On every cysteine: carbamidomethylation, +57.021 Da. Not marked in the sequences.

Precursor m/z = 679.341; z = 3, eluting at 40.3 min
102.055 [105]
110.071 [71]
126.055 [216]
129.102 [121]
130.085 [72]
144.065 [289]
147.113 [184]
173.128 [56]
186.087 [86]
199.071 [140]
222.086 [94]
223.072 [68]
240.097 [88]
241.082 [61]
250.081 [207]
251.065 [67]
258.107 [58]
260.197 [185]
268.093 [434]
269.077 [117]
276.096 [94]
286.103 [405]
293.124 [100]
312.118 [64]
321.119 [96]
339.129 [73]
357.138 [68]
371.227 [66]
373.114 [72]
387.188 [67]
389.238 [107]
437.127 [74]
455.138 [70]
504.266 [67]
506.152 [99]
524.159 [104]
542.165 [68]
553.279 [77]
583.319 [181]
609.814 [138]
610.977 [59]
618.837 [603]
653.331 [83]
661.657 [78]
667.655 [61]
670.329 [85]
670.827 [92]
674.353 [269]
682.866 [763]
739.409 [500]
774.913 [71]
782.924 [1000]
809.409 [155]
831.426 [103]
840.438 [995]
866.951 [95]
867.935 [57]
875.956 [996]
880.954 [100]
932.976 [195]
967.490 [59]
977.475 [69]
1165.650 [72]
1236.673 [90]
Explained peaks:
m/z 147.113: y1
m/z 260.197: y2
m/z 389.238: y3
m/z 504.266: y4
m/z 809.409: y7
m/z 583.319: y10^2+
m/z 1236.673: y11
m/z 618.837: y11^2+
m/z 682.866: y12^2+
m/z 739.409: y13^2+
m/z 782.924: y14^2+
m/z 840.438: y15^2+
m/z 875.956: y16^2+
m/z 932.976: y17^2+
m/z 286.103: b2
m/z 357.138: b3
m/z 129.102: y1-18
m/z 130.085: y1-17
m/z 371.227: y3-18
m/z 674.353: y12-17^2+
m/z 831.426: y15-18^2+
m/z 866.951: y16-18^2+
m/z 268.093: b2-18
m/z 269.077: b2-17
m/z 339.129: b3-18
m/z 455.138: b4-17
m/z 144.065: a1
m/z 258.107: a2
m/z 186.087: internal-NA
m/z 387.188: internal-ADSL
m/z 102.055: imm E
m/z 110.071: imm H
Putative peptide: (ac)-ENADSLQASLRPHADELK (confidence 0.99)
Modified residues: acetylation on the N-terminus
Calculated mass: 2034.9970 Da
Explained intensity: 75%
From protein: Apolipoprotein A-IV (APOA4, P06727)
Protein's organism: Homo sapiens

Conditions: Source organism: Homo sapiens. The digest was prepared with trypsin. The method of fragmentation was HCD.